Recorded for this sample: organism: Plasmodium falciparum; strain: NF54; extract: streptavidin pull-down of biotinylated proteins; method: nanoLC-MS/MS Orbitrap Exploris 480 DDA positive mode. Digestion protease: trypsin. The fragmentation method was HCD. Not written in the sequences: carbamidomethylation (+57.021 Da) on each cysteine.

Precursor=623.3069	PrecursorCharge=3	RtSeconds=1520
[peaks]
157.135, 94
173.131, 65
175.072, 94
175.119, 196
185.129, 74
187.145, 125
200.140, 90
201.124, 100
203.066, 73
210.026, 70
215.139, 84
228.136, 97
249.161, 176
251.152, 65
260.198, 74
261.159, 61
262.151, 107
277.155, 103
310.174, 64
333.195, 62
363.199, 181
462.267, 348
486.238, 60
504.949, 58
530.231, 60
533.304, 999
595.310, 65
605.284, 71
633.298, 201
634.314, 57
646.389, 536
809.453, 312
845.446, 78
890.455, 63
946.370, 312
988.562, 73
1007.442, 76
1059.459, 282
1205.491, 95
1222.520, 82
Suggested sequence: DSEENKQDLYIAVTSR
Confidence: almost certain
Error: +1.6 ppm; Matched intensity: 72%; Cleavages seen: 9 of 15; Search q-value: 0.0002; Neutral mass: 1866.899 Da; Order not fixed by the main ion series: D1-S2, E3-D8
Peaks accounted for: 157.135 (internal IA-CO), 175.072 (a2), 175.119 (y1), 185.129 (internal IA), 201.124 (internal VT), 203.066 (b2), 249.161 (internal LY-CO), 262.151 (y2), 277.155 (internal LY), 363.199 (y3), 462.267 (y4), 530.231 (b9 2+), 533.304 (y5), 646.389 (y6), 809.453 (y7), 946.370 (b8), 1059.459 (b9), 1205.491 (b10-NH3), 1222.520 (b10)